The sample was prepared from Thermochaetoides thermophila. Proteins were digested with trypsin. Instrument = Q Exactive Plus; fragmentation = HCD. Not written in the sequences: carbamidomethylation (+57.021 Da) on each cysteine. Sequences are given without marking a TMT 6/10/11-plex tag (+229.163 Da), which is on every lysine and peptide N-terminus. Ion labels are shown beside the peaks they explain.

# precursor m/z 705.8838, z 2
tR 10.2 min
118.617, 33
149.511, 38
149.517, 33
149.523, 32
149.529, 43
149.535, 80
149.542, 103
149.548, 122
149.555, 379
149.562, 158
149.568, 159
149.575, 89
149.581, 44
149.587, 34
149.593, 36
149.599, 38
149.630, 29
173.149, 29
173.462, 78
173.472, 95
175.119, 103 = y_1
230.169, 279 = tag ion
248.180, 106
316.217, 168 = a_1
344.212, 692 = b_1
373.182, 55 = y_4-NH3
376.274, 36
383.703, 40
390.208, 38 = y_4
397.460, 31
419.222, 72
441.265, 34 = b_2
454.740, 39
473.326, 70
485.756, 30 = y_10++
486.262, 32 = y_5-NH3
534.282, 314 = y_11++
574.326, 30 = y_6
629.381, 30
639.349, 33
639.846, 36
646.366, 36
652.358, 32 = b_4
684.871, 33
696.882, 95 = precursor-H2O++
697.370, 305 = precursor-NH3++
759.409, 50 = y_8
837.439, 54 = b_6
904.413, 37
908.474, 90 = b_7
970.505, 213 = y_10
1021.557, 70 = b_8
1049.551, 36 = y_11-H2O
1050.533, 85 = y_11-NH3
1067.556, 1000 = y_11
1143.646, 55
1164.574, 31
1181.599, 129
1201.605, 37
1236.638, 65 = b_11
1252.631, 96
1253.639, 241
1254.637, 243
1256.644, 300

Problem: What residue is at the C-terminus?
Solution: R = arginine.

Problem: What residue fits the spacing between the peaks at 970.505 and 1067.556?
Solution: The match is proline (P): gap 97.051, residue mass 97.053.

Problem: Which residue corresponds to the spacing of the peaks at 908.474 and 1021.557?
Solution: The gap is 113.083, which matches leucine or isoleucine (L/I), residue mass 113.084.

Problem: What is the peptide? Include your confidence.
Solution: {"NPPNNAALSGAR": "confident, 99%"}

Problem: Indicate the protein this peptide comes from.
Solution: Phosphoglycerate mutase-like protein (CTHT_0035340, G0S6R6, Chaetomium thermophilum), residues 455 to 466.

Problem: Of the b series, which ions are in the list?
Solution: b1, b2, b4, b6, b7, b8 and b11.

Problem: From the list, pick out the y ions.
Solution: y1, y4, y6, y8, y10 and y11.